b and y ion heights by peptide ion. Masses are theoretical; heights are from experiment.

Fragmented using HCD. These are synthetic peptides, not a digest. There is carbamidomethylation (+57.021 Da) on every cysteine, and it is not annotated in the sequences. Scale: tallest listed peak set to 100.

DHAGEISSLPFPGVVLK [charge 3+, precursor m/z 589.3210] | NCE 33
- 127.050 (1) "b2^2"
- 147.113 (12) "y1"
- 253.093 (24) "b2"
- 260.197 (7) "y2"
- 306.708 (10) "y6^2"
- 312.143 (1) "b6^2"
- 324.130 (17) "b3"
- 359.265 (8) "y3"
- 380.242 (2) "y7^2"
- 381.152 (6) "b4"
- 428.768 (7) "y8^2"
- 458.334 (3) "y4"
- 485.310 (2) "y9^2"
- 510.194 (64) "b5"
- 515.355 (4) "y5"
- 612.408 (100) "y6"
- 623.278 (38) "b6"
- 710.310 (10) "b7"
- 759.476 (15) "y7"
- 797.342 (23) "b8"
- 856.529 (76) "y8"
- 910.427 (9) "b9"
- 969.613 (1) "y9"

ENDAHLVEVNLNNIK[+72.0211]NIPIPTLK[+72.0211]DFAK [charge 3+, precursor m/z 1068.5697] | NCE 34
- 147.113 (5) "y1"
- 183.113 (3) "y3^2"
- 218.150 (4) "y2"
- 365.218 (6) "y3"
- 430.157 (2) "b4"
- 480.245 (11) "y4"
- 496.277 (9) "y8^2"
- 561.265 (5) "b10^2"
- 567.216 (17) "b5"
- 617.807 (4) "b11^2"
- 674.828 (3) "b12^2"
- 680.300 (24) "b6"
- 680.361 (17) "y5"
- 731.850 (8) "b13^2"
- 779.368 (27) "b7"
- 788.392 (3) "b14^2"
- 793.445 (9) "y6"
- 894.493 (4) "y7"
- 908.411 (28) "b8"
- 985.552 (2) "y16^2"
- 991.546 (89) "y8"
- 1002.013 (3) "b17^2"
- 1007.479 (24) "b9"
- 1104.630 (3) "y9"
- 1121.522 (18) "b10"
- 1201.683 (100) "y10"
- 1234.606 (11) "b11"
- 1314.767 (6) "y11"
- 1348.649 (5) "b12"
- 1428.810 (10) "y12"
- 1462.692 (8) "b13"
- 1575.776 (12) "b14"
- 1628.926 (4) "y13"
- 1775.892 (2) "b15"

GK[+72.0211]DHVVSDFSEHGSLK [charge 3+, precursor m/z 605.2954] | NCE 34
- 147.113 (84) "y1"
- 258.145 (65) "b2"
- 260.197 (12) "y2"
- 271.158 (24) "y5^2"
- 305.153 (8) "b5^2"
- 347.229 (15) "y3"
- 354.687 (10) "b6^2"
- 373.172 (8) "b3"
- 379.196 (27) "y7^2"
- 404.250 (62) "y4"
- 452.730 (41) "y8^2"
- 455.717 (9) "b8^2"
- 510.231 (56) "b4"
- 541.309 (68) "y5"
- 553.759 (10) "y10^2"
- 603.293 (9) "y11^2"
- 609.299 (77) "b5"
- 670.352 (36) "y6"
- 705.818 (11) "b12^2"
- 708.367 (44) "b6"
- 721.357 (14) "y13^2"
- 734.329 (22) "b13^2"
- 757.384 (82) "y7"
- 777.845 (38) "b14^2"
- 778.871 (16) "y14^2"
- 795.400 (26) "b7"
- 904.452 (29) "y8"
- 910.427 (100) "b8"
- 1019.479 (17) "y9"
- 1057.495 (17) "b9"
- 1106.511 (35) "y10"
- 1144.527 (10) "b10"
- 1205.580 (25) "y11"
- 1273.570 (20) "b11"
- 1304.648 (13) "y12"

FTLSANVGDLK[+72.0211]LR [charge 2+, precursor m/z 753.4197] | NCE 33
- 175.119 (45) "y1"
- 249.123 (27) "b2"
- 288.203 (13) "y2"
- 362.207 (3) "b3"
- 449.239 (4) "b4"
- 488.319 (10) "y3"
- 601.403 (35) "y4"
- 634.320 (4) "b6"
- 716.430 (8) "y5"
- 773.452 (100) "y6"
- 872.520 (38) "y7"
- 986.563 (66) "y8"
- 1057.600 (44) "y9"
- 1144.632 (79) "y10"
- 1257.716 (25) "y11"
- 1358.764 (4) "y12"